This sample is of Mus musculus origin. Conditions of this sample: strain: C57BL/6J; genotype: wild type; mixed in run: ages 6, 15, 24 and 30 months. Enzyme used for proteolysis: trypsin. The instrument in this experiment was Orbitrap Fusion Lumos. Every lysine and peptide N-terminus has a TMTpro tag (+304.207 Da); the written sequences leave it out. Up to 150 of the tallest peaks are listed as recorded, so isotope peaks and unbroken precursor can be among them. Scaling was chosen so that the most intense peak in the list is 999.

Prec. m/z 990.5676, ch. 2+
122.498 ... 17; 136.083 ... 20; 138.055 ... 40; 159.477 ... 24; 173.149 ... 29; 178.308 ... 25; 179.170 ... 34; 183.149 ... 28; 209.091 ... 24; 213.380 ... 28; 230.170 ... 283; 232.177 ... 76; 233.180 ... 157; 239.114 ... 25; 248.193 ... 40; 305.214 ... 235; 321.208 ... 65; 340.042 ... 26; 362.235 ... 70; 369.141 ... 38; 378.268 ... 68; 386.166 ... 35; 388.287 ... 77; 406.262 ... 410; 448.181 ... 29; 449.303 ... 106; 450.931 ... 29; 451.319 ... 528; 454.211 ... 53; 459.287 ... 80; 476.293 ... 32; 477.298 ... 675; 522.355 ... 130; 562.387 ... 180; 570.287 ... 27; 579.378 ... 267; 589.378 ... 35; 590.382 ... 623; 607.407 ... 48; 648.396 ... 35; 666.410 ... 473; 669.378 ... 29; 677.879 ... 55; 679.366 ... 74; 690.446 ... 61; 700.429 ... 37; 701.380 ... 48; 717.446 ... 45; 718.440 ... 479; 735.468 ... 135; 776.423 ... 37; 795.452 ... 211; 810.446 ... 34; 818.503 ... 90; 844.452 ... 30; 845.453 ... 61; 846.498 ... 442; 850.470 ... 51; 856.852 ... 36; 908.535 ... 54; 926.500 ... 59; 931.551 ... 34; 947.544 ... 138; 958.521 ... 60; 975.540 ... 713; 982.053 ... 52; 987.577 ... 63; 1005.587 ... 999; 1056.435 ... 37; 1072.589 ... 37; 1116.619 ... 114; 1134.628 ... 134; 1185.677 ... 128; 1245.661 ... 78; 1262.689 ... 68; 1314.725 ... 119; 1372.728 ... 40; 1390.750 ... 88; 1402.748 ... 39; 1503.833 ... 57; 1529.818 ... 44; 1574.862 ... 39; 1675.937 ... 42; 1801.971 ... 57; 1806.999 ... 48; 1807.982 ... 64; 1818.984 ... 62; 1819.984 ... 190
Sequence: TAIQQEPLESGAK - 0.99
Mods: only the fixed ones
Theoretical neutral mass: 1979.1185 Da
Mass error: +1.1 ppm
Share of listed intensity explained: 76%
Bond coverage: 12 of 12
Taxon: Mus musculus
Annotation:
y7 1005.59
b6 975.54
b2 477.30
b3 590.38
y1 451.32
b4 718.44
y4 666.41
b5 846.50
b1 406.26
y3 579.38
tag ion 305.21
y5 795.45
a3 562.39
a6 947.54
y8 1134.63
y2 522.36
b8 1185.68
b9 1314.73
y8-H2O 1116.62
a2 449.30
a5 818.50
y10 1390.75
b2-H2O 459.29
y9-NH3 1245.66
a1 378.27
y9 1262.69
y7-H2O 987.58
a4 690.45
b6-NH3 958.52
y11 1503.83
y6 908.54
precursor-NH3 2+ 982.05
b12 1529.82
y10-H2O 1372.73
y12 1574.86
b4-H2O 700.43
b7 1072.59
y4-H2O 648.40
internal QQE 386.17